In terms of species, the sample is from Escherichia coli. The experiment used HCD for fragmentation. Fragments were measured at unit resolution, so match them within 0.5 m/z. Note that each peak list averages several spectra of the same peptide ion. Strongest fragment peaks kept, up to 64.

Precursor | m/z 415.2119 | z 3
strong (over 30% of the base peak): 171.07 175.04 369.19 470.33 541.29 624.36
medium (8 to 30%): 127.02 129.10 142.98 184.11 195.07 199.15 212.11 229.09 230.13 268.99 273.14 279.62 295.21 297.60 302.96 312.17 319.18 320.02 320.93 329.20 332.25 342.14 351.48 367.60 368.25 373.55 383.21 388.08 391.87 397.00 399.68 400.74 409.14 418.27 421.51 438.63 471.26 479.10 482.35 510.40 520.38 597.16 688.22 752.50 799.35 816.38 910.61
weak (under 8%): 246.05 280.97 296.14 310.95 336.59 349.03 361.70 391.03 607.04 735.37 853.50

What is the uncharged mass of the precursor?
A neutral mass of 1242.614 Da follows from (m/z − 1.00728) × 3.

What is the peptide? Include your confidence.
VVAGTQM(+15.99)ATGHR
Posterior probability: 99%

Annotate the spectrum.
m/z 175.04: y1
m/z 312.17: y2
m/z 369.19: y3
m/z 470.33: y4
m/z 541.29: y5
m/z 688.22: y6
m/z 816.38: y7
m/z 199.15: b2
m/z 799.35: y7-17
m/z 171.07: a2
m/z 471.26: y4 isotope

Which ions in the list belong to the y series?
y1, y2, y3, y4, y5, y6 and y7.

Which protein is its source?
Uncharacterized lipoprotein YdcL (ydcL, P64451), residues 147 to 158.